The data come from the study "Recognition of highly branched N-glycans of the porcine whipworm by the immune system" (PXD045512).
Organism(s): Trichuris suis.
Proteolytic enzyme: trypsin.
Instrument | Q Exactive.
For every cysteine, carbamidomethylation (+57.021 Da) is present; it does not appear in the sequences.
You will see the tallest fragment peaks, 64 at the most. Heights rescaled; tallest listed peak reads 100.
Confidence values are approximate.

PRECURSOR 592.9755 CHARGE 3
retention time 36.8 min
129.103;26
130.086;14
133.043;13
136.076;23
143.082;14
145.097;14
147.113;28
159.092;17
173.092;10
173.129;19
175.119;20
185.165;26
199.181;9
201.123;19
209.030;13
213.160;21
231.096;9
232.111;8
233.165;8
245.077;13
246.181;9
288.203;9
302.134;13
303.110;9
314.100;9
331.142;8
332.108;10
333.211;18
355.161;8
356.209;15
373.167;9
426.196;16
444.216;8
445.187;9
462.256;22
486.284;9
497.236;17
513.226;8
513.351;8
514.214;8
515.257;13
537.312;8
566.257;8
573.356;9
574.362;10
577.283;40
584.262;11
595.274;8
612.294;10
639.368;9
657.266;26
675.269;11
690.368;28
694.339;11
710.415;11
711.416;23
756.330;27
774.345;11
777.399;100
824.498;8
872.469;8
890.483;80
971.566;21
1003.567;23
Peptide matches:
1) AATEAACVILSIDESVK	secure, 99%
Elemental formula: C75H129N19O28S | Explained intensity: 67% | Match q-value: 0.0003 | Observed mass: 1775.905 Da | Residues the ladder does not order: T3-V8
Matched peaks: 777.399: y7, 890.483: y8, 577.283: y5, 690.368: y6, 147.113: y1, 756.330: b8-H2O, 129.103: y1-H2O, 657.266: b7-H2O, 185.165: internal VI-CO, 1003.567: y9, 462.256: y4, 213.160: internal VI, 173.129: internal LS-CO, 201.123: internal LS, 333.211: y3, 497.236: b6-H2O, 426.196: b5-H2O, 130.086: y1-NH3, 143.082: b2, 145.097: internal AT-CO, 133.043: immonium C(cam), 302.134: internal ATE, 245.077: internal DE, 774.345: b8, 173.092: internal AT, 332.108: internal DES, 303.110: internal AAC, 314.100: internal DES-H2O, 231.096: internal TE, 246.181: y2, 872.469: y8-H2O, 331.142: internal ACV, 355.161: b4-H2O